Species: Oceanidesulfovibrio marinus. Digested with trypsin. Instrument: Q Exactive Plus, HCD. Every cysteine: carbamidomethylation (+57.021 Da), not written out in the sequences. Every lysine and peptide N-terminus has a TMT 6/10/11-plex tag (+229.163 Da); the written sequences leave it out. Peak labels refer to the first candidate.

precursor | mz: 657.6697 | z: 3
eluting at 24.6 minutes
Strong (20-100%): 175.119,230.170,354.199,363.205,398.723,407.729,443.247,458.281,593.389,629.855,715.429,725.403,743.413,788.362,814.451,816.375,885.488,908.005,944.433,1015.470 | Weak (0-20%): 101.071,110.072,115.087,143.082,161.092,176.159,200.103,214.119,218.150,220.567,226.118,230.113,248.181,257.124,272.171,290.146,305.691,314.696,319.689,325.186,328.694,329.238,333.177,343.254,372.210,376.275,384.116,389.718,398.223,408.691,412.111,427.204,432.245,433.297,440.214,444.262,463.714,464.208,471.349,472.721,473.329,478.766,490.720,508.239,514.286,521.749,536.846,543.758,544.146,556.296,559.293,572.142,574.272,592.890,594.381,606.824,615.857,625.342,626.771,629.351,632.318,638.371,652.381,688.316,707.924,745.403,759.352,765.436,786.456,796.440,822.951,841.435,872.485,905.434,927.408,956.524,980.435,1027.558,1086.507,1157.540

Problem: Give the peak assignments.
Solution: y1 175.119, y2 290.146, y3 427.204, y4 574.272, y5 688.316, y6 759.352, y7 816.375, y7^2 408.691, y8 944.433, y8^2 472.721, y9 1015.470, y9^2 508.239, y10 1086.507, y10^2 543.758, y11 1157.540, b1 343.254, b2 458.281, b5 743.413, b6 814.451, b7 885.488, b8 956.524, b9 1027.558, b15^2 841.435, y8-NH3 927.408, y8-H2O^2 463.714, y8-NH3^2 464.208, b4-H2O 638.371, b5-H2O 725.403, b6-H2O 796.440, a6 786.456, internal AAA 214.119, internal SAA 230.113, internal AQG 257.124, Imm-Q 101.071, Imm-H 110.072, cleaved tag 230.170

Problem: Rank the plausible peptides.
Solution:
  IDPTSAAAAQGANFHDR | 99%

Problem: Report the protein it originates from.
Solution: PNPLA domain-containing protein (E8L03_05415, A0ABX6NDT2), residues 284 to 300 (shared; other genes: 1).

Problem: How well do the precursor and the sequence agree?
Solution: Theory gives m/z 657.6676; the error is then +3.2 ppm.

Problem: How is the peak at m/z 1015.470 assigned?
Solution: The m/z 1015.470 peak is y9, meaning the last 9 residues (AQGANFHDR), charge 1+.